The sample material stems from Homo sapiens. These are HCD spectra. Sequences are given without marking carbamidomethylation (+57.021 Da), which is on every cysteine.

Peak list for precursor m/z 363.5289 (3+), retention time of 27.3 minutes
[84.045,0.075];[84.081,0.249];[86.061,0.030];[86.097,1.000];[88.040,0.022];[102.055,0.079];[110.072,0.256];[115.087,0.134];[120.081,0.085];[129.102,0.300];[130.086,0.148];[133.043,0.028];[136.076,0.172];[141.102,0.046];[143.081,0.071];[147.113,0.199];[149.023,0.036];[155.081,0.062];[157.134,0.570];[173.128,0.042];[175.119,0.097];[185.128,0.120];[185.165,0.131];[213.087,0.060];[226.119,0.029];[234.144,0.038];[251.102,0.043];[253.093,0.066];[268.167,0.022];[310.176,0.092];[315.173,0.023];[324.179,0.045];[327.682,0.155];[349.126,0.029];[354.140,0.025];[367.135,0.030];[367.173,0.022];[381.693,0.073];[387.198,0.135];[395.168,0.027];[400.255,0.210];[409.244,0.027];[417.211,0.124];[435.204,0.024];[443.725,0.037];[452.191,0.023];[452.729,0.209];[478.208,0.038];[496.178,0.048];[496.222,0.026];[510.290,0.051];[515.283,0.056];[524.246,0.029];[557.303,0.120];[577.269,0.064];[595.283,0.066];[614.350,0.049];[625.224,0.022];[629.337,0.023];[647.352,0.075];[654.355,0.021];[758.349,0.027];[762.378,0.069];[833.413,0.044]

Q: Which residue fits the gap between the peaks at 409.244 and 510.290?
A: A gap of 101.046 fits threonine (T), residue mass 101.048.

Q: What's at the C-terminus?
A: Residue: lysine (K).

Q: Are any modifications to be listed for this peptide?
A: No modifications to list.

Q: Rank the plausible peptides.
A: ALAADHTVYK
Probability correct: 99%
Next best: none

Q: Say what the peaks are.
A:
| m/z | ion |
|---|---|
| 86.097 | imm(L/I) |
| 157.134 | a2 |
| 129.102 | y1-H2O |
| 110.072 | imm(H) |
| 84.081 | imm(K-NH3) |
| 452.729 | y8²⁺ |
| 147.113 | y1 |
| 136.076 | imm(Y) |
| 130.086 | y1-NH3 |
| 115.087 | internal AA-CO |
| 417.211 | y7²⁺ |
| 185.128 | b2 |
| 310.176 | y2 |
| 647.352 | y5 |
| 381.693 | y6²⁺ |
| 143.081 | internal AA |
| 762.378 | y6 |
| 253.093 | internal DH |
| 510.290 | y4 |
| 324.179 | y5²⁺ |
| 833.413 | y7 |
| 443.725 | y8-H2O²⁺ |
| 409.244 | y3 |
| 395.168 | internal AADH |
| 354.140 | internal DHT |
| 629.337 | y5-H2O |
| 315.173 | y5-H2O²⁺ |
| 88.040 | imm(D) |

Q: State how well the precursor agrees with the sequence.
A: The m/z calculates to 363.5293, so the error is -1.2 ppm.